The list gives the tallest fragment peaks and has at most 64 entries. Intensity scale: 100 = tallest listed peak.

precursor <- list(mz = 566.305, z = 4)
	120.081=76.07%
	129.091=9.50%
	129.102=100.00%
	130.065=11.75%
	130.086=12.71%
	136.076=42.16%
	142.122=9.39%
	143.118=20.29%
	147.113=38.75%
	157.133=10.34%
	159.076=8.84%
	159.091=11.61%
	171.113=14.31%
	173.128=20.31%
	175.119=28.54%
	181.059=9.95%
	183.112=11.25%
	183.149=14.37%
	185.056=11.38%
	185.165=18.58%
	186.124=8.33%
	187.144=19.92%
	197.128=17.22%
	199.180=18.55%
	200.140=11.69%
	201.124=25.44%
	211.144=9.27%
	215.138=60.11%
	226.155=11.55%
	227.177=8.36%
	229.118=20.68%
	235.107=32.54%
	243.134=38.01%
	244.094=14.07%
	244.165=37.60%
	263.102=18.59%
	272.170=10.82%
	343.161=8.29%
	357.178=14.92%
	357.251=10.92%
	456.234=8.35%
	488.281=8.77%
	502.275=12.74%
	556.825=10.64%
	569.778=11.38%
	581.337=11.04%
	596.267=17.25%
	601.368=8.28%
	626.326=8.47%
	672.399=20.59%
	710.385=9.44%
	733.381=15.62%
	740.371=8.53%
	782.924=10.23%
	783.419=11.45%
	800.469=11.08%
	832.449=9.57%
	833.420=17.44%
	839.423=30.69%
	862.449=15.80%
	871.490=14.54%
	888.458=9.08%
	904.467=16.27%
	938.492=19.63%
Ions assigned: 147.11 [y1 +K]; 244.17 [y2 +P]; 357.25 [y3 +L]; 581.34 [y5 +SH]; 710.39 [y6 +E]; 839.42 [y7 +E]; 938.49 [y8 +V]; 733.38 [y13++]; 782.92 [y14++ +V]; 832.45 [y15++ +V]; 243.13 [b2 +LE]; 129.10 [y1-H2O]; 130.09 [y1-NH3]; 226.16 [y2-H2O]; 215.14 [a2]; 343.16 [int. DQV]; 357.18 [int. LDQ]; 783.42 [y14++ isotope]
Proposed sequence: LELDQVVGKDNIVEESHLPK (0.99)
Modifications: none
Formula: C99H164N26O34
Share of listed intensity explained: 38%
Order taken from the database: L1-E2, L3-Q5, G8-I12, S16-H17

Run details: The sample under study is from Arabidopsis thaliana. Cleavage enzyme: trypsin. The spectra come from Orbitrap Exploris 480, and fragmentation was by HCD.